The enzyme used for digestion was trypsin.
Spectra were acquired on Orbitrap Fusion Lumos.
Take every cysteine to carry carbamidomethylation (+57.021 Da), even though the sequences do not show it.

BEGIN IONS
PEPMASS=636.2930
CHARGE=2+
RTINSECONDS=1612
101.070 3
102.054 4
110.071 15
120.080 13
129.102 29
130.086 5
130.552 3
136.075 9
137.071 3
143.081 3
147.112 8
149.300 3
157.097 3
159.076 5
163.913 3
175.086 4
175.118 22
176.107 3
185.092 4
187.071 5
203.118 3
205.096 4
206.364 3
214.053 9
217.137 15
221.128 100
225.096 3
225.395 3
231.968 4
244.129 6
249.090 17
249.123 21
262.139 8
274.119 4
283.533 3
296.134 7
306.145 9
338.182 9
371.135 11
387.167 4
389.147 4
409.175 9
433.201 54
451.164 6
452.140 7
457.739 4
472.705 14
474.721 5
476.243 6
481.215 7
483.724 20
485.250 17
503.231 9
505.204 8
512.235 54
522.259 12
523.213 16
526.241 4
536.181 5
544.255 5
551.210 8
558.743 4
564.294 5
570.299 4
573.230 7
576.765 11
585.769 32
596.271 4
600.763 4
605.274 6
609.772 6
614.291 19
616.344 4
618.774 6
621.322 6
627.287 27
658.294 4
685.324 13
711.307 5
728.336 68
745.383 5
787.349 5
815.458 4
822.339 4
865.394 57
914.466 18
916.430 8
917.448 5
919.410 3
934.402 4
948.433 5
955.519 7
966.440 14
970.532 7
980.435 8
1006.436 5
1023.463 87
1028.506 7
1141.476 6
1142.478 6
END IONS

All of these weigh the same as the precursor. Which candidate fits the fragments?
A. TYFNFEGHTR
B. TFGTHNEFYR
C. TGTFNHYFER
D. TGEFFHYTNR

TFGTHNEFYR, labeled B. Matching b and y ions: 2 for A, 17 for B, 7 for C and 3 for D.

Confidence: near certain, 99%
Matched peaks:
- 102.054: E immonium
- 110.071: H immonium
- 120.080: F immonium
- 136.075: Y immonium
- 159.076: GT internal
- 175.118: y1
- 205.096: FG internal
- 221.128: a2
- 249.123: b2
- 296.134: GTH internal
- 306.145: b3
- 338.182: y2
- 433.201: y6++
- 474.721: y7-H2O++
- 483.724: y7++
- 485.250: y3
- 503.231: y8-H2O++
- 512.235: y8++
- 526.241: b5-H2O
- 544.255: b5
- 576.765: y9-H2O++
- 585.769: y9++
- 614.291: y4
- 627.287: p-H2O++
- 658.294: b6
- 711.307: y5-NH3
- 728.336: y5
- 865.394: y6
- 934.402: b8
- 948.433: y7-H2O
- 966.440: y7
- 1006.436: y8-NH3
- 1023.463: y8